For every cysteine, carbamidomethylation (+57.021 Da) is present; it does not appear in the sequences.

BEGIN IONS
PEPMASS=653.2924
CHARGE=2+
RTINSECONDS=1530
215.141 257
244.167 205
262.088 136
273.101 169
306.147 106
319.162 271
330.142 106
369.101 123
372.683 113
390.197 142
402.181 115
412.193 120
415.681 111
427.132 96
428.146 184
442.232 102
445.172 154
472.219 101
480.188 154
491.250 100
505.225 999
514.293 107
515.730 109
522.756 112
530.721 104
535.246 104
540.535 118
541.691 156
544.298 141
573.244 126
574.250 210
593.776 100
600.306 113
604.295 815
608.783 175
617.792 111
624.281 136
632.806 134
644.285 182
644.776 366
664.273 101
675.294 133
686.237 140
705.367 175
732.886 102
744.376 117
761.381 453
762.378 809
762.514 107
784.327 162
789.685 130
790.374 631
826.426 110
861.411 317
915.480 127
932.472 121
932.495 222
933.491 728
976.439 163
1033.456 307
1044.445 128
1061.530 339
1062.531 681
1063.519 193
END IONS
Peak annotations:
319.162,y3 +N[Deamidated]GK
390.197,y4 +A
505.225,y5 +D
604.295,y6 +V
790.374,y7 +W
861.411,y8 +A
976.439,y9 +D
1033.456,y10 +G
574.250,y11^2+ +N
330.142,b4
445.172,b5 +D
428.146,b5-17
784.327,b8-17
644.285,parent-18^2+
644.776,parent-17^2+
472.219,internal-DAWV
Leading candidate: ASNGDAWVDAN[Deamidated]GK
Reliability: 95%
Molecular formula: C54H80N16O22; Calculated monoisotopic mass: 1304.5633 Da; Precursor mass error: +5.3 ppm; Share of listed intensity explained: 37%; Backbone bonds with an ion: 9 of 12; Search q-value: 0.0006; Measured neutral mass: 1304.570 Da

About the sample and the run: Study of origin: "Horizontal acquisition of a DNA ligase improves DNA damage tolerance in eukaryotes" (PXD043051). The biological source of the sample is Adineta vaga. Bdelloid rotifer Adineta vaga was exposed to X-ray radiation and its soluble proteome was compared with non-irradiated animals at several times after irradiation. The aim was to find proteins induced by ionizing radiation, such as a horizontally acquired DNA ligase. The sample: material: whole animal soluble protein extract. The protease used was trypsin. Tandem mass spectra were obtained on timsTOF Pro.